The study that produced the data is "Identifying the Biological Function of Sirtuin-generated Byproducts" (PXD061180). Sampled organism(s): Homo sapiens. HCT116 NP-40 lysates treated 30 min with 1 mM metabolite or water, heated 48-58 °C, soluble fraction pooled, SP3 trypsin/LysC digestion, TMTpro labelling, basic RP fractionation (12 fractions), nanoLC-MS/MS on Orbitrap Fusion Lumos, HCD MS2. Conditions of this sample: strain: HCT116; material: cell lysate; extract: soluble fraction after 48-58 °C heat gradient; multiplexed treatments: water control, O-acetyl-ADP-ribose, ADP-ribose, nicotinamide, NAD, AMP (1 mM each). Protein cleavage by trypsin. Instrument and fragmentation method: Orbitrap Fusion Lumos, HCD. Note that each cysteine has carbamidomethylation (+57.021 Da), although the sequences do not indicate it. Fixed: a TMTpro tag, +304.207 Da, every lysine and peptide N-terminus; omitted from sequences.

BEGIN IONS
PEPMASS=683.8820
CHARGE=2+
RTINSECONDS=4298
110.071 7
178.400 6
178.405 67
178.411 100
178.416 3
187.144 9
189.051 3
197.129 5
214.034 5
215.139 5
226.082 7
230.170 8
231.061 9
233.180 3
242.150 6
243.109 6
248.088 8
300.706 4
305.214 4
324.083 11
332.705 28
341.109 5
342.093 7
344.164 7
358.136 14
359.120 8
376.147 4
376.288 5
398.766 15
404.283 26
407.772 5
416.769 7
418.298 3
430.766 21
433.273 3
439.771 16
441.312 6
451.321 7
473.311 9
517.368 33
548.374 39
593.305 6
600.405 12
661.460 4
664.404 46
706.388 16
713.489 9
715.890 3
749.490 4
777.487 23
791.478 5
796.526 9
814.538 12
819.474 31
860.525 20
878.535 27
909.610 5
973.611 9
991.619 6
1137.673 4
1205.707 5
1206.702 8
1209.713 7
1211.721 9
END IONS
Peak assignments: b3 = 664.404; b2 = 517.368; b5 = 878.535; b1 = 404.283; b4 = 777.487; b5-H2O = 860.525; y3-H2O = 358.136; b5-CH4SO = 814.538; b3-CH4SO = 600.405; b6-H2O = 973.611; y2-NH3 = 231.061; b4-CH4SO = 713.489; y3-NH3 = 359.120; y2 = 248.088; b6 = 991.619; a1 = 376.288; whole tag = 305.214; a4 = 749.490; y3 = 376.147
Best hit: VLM[+15.9949]LTLQND
Chance of being right: 0.99
Mods: oxidation on M3
Monoisotopic mass: 1365.7498 Da
Error: -0.3 ppm
Bonds covered: 7 of 8
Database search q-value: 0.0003
Cleavage: one end was not made by the enzyme